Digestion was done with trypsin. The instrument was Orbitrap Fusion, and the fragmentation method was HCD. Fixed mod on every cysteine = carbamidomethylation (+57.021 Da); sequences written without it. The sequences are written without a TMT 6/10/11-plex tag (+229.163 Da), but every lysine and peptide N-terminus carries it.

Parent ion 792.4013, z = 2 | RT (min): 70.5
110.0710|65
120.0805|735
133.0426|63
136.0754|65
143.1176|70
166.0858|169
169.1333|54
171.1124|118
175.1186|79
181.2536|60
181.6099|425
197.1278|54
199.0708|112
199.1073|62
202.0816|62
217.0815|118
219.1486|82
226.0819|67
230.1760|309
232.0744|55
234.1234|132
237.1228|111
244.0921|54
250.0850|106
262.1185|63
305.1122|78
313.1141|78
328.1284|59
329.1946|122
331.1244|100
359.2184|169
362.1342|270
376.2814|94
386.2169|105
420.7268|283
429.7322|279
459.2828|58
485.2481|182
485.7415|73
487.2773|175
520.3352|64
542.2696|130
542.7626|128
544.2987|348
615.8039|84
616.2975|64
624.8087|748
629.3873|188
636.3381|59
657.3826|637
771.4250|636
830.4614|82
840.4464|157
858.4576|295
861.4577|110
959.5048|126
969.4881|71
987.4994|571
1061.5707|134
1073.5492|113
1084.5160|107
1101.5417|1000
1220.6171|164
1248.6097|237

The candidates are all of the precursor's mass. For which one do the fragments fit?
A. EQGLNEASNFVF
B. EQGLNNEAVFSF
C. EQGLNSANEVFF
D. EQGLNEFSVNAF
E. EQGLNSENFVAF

(E)
Matched fragment ions of the b and y series: 6 for A, 6 for B, 7 for C, 7 for D and 11 for E.

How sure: 99%
Peak labels: y1 +F = 166.09 | y2 +A = 237.12 | b1 +E = 359.22 | b2 +Q = 487.28 | b3 +G = 544.30 | b4 +L = 657.38 | b5 +N = 771.43 | b6 +S = 858.46 | b7 +E = 987.50 | b8 +N = 1101.54 | b9 +F = 1248.61 | b6-H2O = 840.45 | b7-H2O = 969.49 | b8-NH3 = 1084.52 | a2 = 459.28 | a4 = 629.39 | a6 = 830.46 | a7 = 959.50 | a8 = 1073.55 | a9 = 1220.62 | internal GL-CO = 143.12 | internal GL = 171.11 | internal SE-H2O = 199.07 | internal NS = 202.08 | internal SE = 217.08 | internal EN-H2O = 226.08 | internal NF-CO = 234.12 | internal EN = 244.09 | internal NF = 262.12 | internal NSE-H2O = 313.11 | internal NSE = 331.12 | immonium F = 120.08